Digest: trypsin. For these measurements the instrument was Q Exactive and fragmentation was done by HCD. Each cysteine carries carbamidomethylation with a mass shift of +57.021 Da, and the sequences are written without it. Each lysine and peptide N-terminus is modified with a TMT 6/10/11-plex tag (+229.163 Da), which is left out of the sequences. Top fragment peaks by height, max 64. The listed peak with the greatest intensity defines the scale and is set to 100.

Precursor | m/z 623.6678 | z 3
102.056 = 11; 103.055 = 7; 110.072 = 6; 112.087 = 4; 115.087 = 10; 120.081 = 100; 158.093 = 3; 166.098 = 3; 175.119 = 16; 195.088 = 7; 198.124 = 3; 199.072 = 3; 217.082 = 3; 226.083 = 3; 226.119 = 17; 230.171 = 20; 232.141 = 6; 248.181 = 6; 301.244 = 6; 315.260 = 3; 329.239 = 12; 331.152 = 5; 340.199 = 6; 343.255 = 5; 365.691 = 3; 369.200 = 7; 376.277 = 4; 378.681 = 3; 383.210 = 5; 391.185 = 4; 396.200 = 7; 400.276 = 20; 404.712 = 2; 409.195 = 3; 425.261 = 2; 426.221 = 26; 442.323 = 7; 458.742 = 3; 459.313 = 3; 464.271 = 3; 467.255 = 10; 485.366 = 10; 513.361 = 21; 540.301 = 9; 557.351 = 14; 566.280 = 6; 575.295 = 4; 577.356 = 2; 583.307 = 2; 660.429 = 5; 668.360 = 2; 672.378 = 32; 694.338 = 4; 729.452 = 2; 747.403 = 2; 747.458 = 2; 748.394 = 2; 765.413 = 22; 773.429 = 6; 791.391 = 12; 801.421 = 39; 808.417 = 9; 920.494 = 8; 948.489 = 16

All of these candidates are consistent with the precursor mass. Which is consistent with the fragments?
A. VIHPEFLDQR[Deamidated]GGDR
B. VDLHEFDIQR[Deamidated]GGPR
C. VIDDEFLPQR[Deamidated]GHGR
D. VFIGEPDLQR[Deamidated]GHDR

C, which is VIDDEFLPQR[Deamidated]GHGR. Count of matched b and y ions: 3 for A, 3 for B, 13 for C and 2 for D.

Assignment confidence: 0.90
Matched peaks: 175.12 (y1); 232.14 (y2); 369.20 (y3); 426.22 (y4); 583.31 (y5); 808.42 (y7); 404.71 (y7^2+); 329.24 (b1); 442.32 (b2); 557.35 (b3); 672.38 (b4); 801.42 (b5); 948.49 (b6); 158.09 (y1-17); 409.20 (y4-17); 566.28 (y5-17); 694.34 (y6-17); 791.39 (y7-17); 396.20 (y7-17^2+); 301.24 (a1); 773.43 (a5); 920.49 (a6); 195.09 (internal GH); 198.12 (internal PQ-28); 226.12 (internal PQ); 102.06 (immonium E); 110.07 (immonium H); 112.09 (immonium R-17); 120.08 (immonium F); 230.17 (tag ion)